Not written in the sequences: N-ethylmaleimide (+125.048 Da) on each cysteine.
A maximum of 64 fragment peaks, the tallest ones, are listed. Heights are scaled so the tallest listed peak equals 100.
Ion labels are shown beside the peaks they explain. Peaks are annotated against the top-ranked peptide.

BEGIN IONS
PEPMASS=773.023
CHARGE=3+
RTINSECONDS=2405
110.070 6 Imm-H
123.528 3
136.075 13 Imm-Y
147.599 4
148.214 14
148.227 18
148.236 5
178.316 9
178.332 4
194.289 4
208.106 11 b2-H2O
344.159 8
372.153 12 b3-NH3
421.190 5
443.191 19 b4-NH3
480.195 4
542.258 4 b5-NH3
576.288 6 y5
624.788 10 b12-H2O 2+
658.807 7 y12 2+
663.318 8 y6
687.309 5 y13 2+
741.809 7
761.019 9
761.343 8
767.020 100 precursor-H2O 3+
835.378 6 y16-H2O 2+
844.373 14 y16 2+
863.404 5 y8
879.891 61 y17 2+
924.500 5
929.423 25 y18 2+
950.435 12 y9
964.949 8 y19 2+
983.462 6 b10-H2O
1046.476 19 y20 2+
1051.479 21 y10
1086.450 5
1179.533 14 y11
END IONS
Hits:
1) QPYAVAENAGHQTSAESWGTGR: confident, 99%
Bond coverage: 13 of 21
Observed mass: 2316.047 Da
Order not shown by the fragments: Q1-P2, E7-A9, A15-E16, W18-R22

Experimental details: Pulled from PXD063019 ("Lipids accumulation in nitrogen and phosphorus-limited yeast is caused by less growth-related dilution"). Species in the dataset: Yarrowia lipolytica and Rhodotorula toruloides. Sample details: strain: IFO0880; material: cells; method: label-free data-dependent acquisition, Orbitrap Fusion Lumos. enzyme=trypsin. The peptide ions were fragmented by HCD.